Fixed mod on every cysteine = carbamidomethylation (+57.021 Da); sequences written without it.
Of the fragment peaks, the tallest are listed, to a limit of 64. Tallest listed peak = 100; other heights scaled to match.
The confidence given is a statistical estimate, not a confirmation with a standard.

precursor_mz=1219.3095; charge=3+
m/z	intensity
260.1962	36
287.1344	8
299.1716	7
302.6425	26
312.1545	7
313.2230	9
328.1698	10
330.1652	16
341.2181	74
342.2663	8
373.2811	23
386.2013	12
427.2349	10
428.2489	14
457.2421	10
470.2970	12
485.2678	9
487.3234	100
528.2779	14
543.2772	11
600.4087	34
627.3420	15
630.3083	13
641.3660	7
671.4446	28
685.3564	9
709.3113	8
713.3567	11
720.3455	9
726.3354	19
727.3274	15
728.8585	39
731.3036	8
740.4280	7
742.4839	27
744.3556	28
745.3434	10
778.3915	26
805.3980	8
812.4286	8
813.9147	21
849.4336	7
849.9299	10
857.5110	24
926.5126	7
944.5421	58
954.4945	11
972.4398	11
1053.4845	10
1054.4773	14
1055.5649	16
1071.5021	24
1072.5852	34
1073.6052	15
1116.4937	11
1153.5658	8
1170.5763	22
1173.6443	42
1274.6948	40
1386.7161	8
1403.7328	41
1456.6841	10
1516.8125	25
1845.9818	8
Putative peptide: NLLSDSNPMVVTNAVAAISEILETTQSDAAINLLK
Reliability: 0.99
Competing matches: none
Modified residues: none
Formula: C157H267N41O56S
Monoisotopic mass: 3654.9026 Da
Error: +1.1 ppm
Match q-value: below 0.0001
Organism: Echinococcus multilocularis
Observed mass: 3654.907 Da
Residues the ladder does not order: N1-L3, P8-M9, T12-I18, S19-I21, L34-K35
Fragment assignments:
260.1962	36	y2
287.1344	8	int TNA
299.1716	7	int AIN
302.6425	26	unknown
312.1545	7	int ISE-H2O
313.2230	9	a3
328.1698	10	int PMV
330.1652	16	int ISE
341.2181	74	b3
342.2663	8	unknown
373.2811	23	y3
386.2013	12	int VTNA
427.2349	10	int PMVV
428.2489	14	b4
457.2421	10	unknown
470.2970	12	y4-NH3
485.2678	9	unknown
487.3234	100	y4
528.2779	14	unknown
543.2772	11	b5
600.4087	34	y5
627.3420	15	unknown
630.3083	13	b6
641.3660	7	unknown
671.4446	28	y6
685.3564	9	unknown
709.3113	8	unknown
713.3567	11	unknown
720.3455	9	unknown
726.3354	19	b7-H2O
727.3274	15	b7-NH3
728.8585	39	unknown
731.3036	8	unknown
740.4280	7	unknown
742.4839	27	y7
744.3556	28	b7
745.3434	10	unknown
778.3915	26	unknown
805.3980	8	unknown
812.4286	8	unknown
813.9147	21	unknown
849.4336	7	unknown
849.9299	10	unknown
857.5110	24	y8
926.5126	7	unknown
944.5421	58	y9
954.4945	11	unknown
972.4398	11	b9
1053.4845	10	unknown
1054.4773	14	b10-NH3
1055.5649	16	y10-NH3
1071.5021	24	b10
1072.5852	34	y10
1073.6052	15	unknown
1116.4937	11	unknown
1153.5658	8	b11-NH3
1170.5763	22	b11
1173.6443	42	y11
1274.6948	40	y12
1386.7161	8	y13-NH3
1403.7328	41	y13
1456.6841	10	unknown
1516.8125	25	y14
1845.9818	8	y17

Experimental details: The sample was taken from Echinococcus multilocularis. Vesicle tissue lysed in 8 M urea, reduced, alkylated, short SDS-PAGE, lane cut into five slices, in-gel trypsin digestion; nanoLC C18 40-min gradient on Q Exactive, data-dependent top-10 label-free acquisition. The sample: material: metacestode vesicle tissue; method: nanoLC C18, Q Exactive, data-dependent label-free. enzyme=trypsin. Which fragmentation method? HCD.